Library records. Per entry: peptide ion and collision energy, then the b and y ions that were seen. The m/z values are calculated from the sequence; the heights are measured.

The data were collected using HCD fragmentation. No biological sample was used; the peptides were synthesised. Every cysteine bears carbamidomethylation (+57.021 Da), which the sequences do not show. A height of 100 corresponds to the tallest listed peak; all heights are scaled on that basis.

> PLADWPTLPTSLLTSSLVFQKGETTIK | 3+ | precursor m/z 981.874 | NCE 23
1181.167 100 <y22^2>, 583.287 55 <b5>, 397.208 35 <b4>, 1025.575 25 <y19^2>, 1274.207 15 <y23^2>, 211.144 10 <b2>, 282.181 10 <b3>, 894.472 10 <b8>,
1331.721 10 <y24^2>, 1367.239 10 <y25^2>, 1051.578 5 <y9>, 1132.641 5 <y21^2>

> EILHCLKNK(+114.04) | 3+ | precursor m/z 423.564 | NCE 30
504.768 100 <b8^2>, 457.237 95 <y6^2>, 261.156 77 <y1>, 243.134 46 <b2>, 513.779 39 <y7^2>, 776.408 37 <y5>, 653.308 21 <b5>, 375.199 18 <y2>,
503.294 16 <y3>, 766.392 16 <b6>, 1008.530 16 <b8>, 493.277 14 <b4>, 616.378 14 <y4>, 447.747 13 <b7^2>, 252.150 12 <y3^2>, 383.699 7 <b6^2>,
570.321 6 <y8^2>, 894.487 6 <b7>, 327.157 5 <b5^2>, 1026.551 5 <y7>

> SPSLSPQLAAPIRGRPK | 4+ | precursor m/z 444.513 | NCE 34
539.846 100 <y10^2>, 483.304 96 <y9^2>, 472.240 34 <b5>, 447.785 22 <y8^2>, 147.113 19 <y1>, 603.875 15 <y11^2>, 412.267 14 <y7^2>, 185.092 12 <b2>,
385.208 12 <b4>, 244.166 11 <y2>, 697.352 9 <b7>, 272.124 8 <b3>, 652.401 7 <y12^2>, 435.270 5 <y12^3>, 457.288 4 <y4>, 569.293 4 <b6>,
695.917 4 <y13^2>, 275.180 2 <y7^3>

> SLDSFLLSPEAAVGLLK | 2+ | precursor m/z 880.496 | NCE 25
984.572 100 <y10>, 1097.656 75 <y11>, 897.540 61 <y9>, 1210.741 59 <y12>, 663.335 21 <b6>, 776.419 15 <b7>, 550.251 13 <b5>, 863.451 9 <b8>,
403.182 8 <b4>, 430.302 7 <y4>, 1357.809 7 <y13>, 201.123 6 <b2>, 316.150 6 <b3>, 147.113 4 <y1>, 529.371 4 <y5>, 1444.841 4 <y14>,
260.197 3 <y2>, 600.408 2 <y6>, 671.445 2 <y7>, 780.438 2 <y15^2>, 1231.620 2 <b12>, 1559.868 2 <y15>, 1330.689 1 <b13>

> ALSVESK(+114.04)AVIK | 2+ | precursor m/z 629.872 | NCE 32
888.515 100 <y7>, 1074.615 77 <y9>, 759.472 54 <y6>, 185.128 36 <b2>, 987.583 28 <y8>, 272.160 24 <b3>, 147.113 20 <y1>, 430.302 14 <y4>,
672.440 14 <y5>, 260.197 13 <y2>, 500.271 11 <b5>, 359.265 8 <y3>, 537.811 7 <y9^2>, 494.295 6 <y8^2>, 594.353 6 <y10^2>, 900.479 5 <b8>,
444.761 3 <y7^2>, 999.547 2 <b9>